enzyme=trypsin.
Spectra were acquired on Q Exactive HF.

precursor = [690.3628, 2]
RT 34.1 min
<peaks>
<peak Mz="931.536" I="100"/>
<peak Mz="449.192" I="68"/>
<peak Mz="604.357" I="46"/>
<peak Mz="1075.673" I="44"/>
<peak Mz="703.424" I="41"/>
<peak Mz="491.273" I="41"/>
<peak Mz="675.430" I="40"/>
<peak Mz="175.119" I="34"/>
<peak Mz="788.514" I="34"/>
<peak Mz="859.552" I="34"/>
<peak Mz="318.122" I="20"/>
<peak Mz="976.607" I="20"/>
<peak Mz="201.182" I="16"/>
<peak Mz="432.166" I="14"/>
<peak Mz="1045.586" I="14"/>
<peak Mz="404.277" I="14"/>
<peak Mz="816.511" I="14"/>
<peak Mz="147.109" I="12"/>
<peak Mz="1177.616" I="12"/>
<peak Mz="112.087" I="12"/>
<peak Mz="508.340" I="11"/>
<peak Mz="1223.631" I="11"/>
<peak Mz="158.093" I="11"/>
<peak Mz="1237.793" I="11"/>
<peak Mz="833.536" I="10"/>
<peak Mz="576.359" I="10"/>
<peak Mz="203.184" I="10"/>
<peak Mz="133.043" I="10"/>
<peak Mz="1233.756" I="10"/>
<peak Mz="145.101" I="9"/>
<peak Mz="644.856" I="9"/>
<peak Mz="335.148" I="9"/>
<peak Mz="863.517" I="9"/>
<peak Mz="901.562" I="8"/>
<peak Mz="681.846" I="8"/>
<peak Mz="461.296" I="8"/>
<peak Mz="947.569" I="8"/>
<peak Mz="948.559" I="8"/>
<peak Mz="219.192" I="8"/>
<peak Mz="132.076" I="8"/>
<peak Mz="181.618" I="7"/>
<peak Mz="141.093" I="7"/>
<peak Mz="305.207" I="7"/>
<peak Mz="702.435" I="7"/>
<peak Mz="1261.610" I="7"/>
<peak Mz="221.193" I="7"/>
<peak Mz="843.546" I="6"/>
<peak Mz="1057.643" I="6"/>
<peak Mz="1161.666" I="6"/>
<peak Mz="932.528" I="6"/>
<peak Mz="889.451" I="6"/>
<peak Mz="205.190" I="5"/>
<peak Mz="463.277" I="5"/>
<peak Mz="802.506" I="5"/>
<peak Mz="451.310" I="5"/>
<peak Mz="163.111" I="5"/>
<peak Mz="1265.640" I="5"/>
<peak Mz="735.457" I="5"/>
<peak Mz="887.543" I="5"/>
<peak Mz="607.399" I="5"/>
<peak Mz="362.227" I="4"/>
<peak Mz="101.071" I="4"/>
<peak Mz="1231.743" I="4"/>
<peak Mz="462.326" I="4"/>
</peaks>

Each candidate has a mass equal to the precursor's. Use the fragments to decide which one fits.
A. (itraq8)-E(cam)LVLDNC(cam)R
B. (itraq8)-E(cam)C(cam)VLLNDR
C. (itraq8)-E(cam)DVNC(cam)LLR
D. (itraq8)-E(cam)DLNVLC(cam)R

A ((itraq8)-E(cam)LVLDNC(cam)R).

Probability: 90%
Fragment ions:
  931.536 b5+
  449.192 y3+
  604.357 b2+
  703.424 b3+
  491.273 b1+
  675.430 a3+
  175.119 y1+
  788.514 a4+
  318.122 y2-NH3+
  432.166 y3-NH3+
  1045.586 b6+
  816.511 b4+
  112.087 imm. R-NH3
  158.093 y1-NH3+
  576.359 a2+
  133.043 imm. C(cam)
  335.148 y2+
  681.846 prec-NH3++
  889.451 y7+
  463.277 a1+